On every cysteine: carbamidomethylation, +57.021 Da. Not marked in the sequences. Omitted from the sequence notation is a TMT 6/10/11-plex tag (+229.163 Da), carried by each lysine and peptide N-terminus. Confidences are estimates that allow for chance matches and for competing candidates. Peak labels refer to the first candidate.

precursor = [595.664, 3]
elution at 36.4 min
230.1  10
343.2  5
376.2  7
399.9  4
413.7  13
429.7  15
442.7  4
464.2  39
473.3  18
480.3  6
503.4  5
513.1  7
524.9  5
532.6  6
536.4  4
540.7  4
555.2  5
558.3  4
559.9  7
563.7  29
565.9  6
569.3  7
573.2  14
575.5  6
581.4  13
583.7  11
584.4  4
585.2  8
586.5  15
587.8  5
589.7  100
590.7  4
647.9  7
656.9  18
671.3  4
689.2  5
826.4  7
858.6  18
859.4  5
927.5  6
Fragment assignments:
m/z 343.2: b1
m/z 376.2: y1
m/z 413.7: b5 2+
m/z 429.7: y6 2+
m/z 464.2: b6 2+
m/z 473.3: y2
m/z 480.3: y7 2+
m/z 503.4: b2
m/z 569.3: y3-H2O
m/z 589.7: precursor-H2O 3+
m/z 656.9: b10 2+
m/z 671.3: b4-H2O
m/z 689.2: b4
m/z 826.4: b5
m/z 858.6: y6
m/z 859.4: y6 13C
m/z 927.5: b6
Sequences that fit: {"ICSVHTPSSNPK": 0.99}
Modified residues: only the fixed ones | Chemical formula: C71[13C]8H131N19[15N]2O23S | Explained intensity: 61% | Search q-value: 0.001 | Order not shown by the fragments: S3-V4, P7-N10

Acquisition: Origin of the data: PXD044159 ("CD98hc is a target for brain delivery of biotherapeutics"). Taxonomy: Homo sapiens. Proteins were subjected to digestion with trypsin. Mass spectrometer Orbitrap Fusion, fragmentation CID. The fragment scans are low resolution (about ±0.5 m/z).